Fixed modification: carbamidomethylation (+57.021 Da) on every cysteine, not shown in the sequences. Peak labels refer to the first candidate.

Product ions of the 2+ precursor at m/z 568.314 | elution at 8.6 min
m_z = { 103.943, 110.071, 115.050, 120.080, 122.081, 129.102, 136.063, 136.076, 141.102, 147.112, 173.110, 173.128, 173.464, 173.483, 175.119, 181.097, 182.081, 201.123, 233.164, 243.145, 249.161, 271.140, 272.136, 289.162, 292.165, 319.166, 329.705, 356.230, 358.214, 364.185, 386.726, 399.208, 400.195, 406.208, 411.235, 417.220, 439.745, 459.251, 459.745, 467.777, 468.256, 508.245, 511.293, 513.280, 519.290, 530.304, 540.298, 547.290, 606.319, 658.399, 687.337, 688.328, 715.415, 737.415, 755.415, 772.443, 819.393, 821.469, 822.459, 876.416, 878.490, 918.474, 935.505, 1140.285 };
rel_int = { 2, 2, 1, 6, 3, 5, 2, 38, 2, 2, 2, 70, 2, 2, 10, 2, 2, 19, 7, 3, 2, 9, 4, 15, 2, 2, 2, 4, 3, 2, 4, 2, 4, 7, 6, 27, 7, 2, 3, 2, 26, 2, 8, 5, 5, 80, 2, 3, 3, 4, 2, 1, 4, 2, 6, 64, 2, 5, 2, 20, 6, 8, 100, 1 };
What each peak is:
- 175.119: y1 +R
- 289.162: y2 +N
- 417.220: y3 +Q
- 530.304: y4 +L
- 772.443: y5 +K(+114.04)
- 386.726: y5^2+
- 935.505: y6 +Y
- 468.256: y6^2+
- 201.123: b2 +SL
- 364.185: b3 +Y
- 606.319: b4 +K(+114.04)
- 272.136: y2-17
- 399.208: y3-18
- 400.195: y3-17
- 513.280: y4-17
- 755.415: y5-17
- 918.474: y6-17
- 459.745: y6-17^2+
- 173.128: a2
- 356.230: int. K(+114.04)L
- 406.208: int. YK(+114.04)
- 519.290: int. LYK(+114.04)
- 136.076: Y immonium
Proposed peptide: SLYK(+114.04)LQNR (prob. 99%)
Modifications: a diglycine remnant of ubiquitin on K4
Matched intensity: 77%
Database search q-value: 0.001
Precursor neutral mass: 1134.613 Da
Specificity: one end was not made by the enzyme
Order taken from the database: S1-L2

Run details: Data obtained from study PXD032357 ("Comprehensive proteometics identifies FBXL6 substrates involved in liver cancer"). The specimen is from Mus musculus. The sample: material: liver tissue; health: tumour-adjacent tissue. Proteins were digested with trypsin. Tandem mass spectra were obtained on Orbitrap Fusion by means of HCD fragmentation.